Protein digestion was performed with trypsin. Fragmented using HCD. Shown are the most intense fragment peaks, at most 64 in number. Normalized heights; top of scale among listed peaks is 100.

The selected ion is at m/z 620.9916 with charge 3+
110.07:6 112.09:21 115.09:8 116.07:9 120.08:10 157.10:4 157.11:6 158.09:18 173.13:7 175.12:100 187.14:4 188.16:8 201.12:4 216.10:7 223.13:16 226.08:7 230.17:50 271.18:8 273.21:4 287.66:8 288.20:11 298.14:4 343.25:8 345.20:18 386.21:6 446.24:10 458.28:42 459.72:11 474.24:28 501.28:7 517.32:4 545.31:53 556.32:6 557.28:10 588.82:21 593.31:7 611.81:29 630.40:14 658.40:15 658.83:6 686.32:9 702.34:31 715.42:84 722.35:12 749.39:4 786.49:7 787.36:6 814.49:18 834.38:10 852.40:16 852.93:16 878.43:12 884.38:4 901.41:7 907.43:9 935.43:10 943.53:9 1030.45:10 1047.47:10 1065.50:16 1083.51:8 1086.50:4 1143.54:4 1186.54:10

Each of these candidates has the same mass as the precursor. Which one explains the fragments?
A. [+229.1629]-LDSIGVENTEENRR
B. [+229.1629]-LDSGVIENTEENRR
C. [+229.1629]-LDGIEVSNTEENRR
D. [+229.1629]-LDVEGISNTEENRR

Choose A, [+229.1629]-LDSIGVENTEENRR.

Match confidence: confident, 99%
Interpreted peaks: 175.12 y1, 715.42 b5, 545.31 b3, 230.17 cleaved tag, 458.28 b2, 702.34 y12^2, 112.09 imm(R-NH3), 158.09 y1-NH3, 814.49 b6, 223.13 y3^2, 658.40 b4, 630.40 a4, 459.72 y7^2, 1030.45 y8-NH3, 1186.54 y10-NH3, 1047.47 y8, 557.28 y4-NH3, 686.32 y5-NH3, 943.53 b7, 287.66 y4^2, 343.25 b1, 173.13 internal SI-CO, 901.41 y7-NH3, 216.10 internal NT, 786.49 a6, 658.83 y11^2, 787.36 y6-NH3, 157.11 y1-H2O, 517.32 a3, 201.12 internal SI, 157.10 internal GV